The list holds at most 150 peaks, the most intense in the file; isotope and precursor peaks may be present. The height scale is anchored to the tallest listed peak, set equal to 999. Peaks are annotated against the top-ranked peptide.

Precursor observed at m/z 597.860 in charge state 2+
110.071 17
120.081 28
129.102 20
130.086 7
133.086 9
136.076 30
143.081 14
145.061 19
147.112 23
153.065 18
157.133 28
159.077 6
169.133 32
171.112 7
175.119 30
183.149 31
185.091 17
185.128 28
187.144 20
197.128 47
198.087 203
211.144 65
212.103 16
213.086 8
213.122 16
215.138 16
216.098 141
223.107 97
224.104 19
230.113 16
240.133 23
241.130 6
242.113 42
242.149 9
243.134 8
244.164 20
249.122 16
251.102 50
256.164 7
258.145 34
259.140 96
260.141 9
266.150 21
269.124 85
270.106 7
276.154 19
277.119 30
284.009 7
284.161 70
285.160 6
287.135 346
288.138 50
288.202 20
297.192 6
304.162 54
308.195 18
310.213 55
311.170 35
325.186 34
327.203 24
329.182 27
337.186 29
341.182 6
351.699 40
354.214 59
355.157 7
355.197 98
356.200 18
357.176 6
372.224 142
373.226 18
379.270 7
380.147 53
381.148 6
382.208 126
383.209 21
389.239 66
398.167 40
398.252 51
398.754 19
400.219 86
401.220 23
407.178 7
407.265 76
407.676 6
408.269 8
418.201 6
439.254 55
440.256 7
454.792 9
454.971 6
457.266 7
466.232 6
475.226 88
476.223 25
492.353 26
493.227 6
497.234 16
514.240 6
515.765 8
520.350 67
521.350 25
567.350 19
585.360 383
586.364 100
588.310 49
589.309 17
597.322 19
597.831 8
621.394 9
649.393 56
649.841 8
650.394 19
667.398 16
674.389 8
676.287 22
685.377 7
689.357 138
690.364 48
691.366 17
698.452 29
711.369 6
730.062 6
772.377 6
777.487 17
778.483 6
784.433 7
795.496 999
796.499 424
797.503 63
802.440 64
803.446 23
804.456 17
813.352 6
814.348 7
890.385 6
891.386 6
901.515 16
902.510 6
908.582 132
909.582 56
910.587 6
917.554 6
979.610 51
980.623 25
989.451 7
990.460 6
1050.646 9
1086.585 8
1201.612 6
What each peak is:
147.112	y1 +K
276.154	y2 +E
389.239	y3 +L
585.360	y5 +PV
795.496	y7 +PL
398.252	y7 2+
908.582	y8 +L
454.792	y8 2+
979.610	y9 +A
1050.646	y10 +A
145.061	b2 +GS
216.098	b3 +A
287.135	b4 +A
400.219	b5 +L
129.102	y1-H2O
130.086	y1-NH3
258.145	y2-H2O
567.350	y5-H2O
777.487	y7-H2O
198.087	b3-H2O
269.124	b4-H2O
382.208	b5-H2O
259.140	a4
372.224	a5
143.081	int AA
157.133	int AL-CO
159.077	int SA
169.133	int PV-CO
183.149	int LP-CO
185.128	int AL
197.128	int PV
211.144	int LP
212.103	int SAA-H2O
215.138	int LE-CO
230.113	int SAA
243.134	int LE
256.164	int AAL
308.195	int PLP
310.213	int LPV
407.265	int PLPV
439.254	int PVLE
520.350	int PLPVL
649.393	int PLPVLE
260.141	a4 M+1
288.138	b4 M+1
373.226	a5 M+1
383.209	b5-H2O M+1
398.754	y7 2+ M+1
401.220	b5 M+1
408.269	int PLPV M+1
440.256	int PVLE M+1
521.350	int PLPVL M+1
586.364	y5 M+1
650.394	int PLPVLE M+1
778.483	y7-H2O M+1
796.499	y7 M+1
797.503	y7 M+2
909.582	y8 M+1
910.587	y8 M+2
Possible sequences:
#1 GSAALPLPVLEK	99%
Mods: none; Molecular formula: C55H95N13O16; Share of listed intensity explained: 69%; Backbone bonds with an ion: 8 of 11; Protein match: Malonate--CoA ligase ACSF3, mitochondrial (ACSF3, Q4G176); Order not shown by the fragments: G1-S2, P6-L7, P8-V9

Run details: The analysed material came from Homo sapiens. The peptide ions were fragmented by HCD.